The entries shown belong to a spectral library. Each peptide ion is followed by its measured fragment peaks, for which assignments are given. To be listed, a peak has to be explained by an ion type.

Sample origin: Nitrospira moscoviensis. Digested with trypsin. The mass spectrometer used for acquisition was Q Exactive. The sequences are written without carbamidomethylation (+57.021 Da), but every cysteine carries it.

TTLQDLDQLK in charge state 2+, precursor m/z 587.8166
84.045	8	immonium Q-NH3
84.081	6	immonium K-NH3
86.097	100	immonium L/I
101.071	5	immonium Q
129.102	23	y1-H2O
130.086	27	y1-NH3
147.112	9	y1
175.107	25	a2
185.091	24	b2-H2O
203.102	23	b2
216.097	12	int. QD-CO
242.148	7	int. LQ
244.091	8	int. QD
260.196	5	y2
298.176	7	b3-H2O
357.174	9	int. LQD
371.227	5	y3-NH3
388.253	5	y3
472.204	6	int. QDLD
503.279	6	y4
731.389	13	y6
842.424	11	y7-NH3
859.444	6	y7
972.529	9	y8
Certainty: almost certain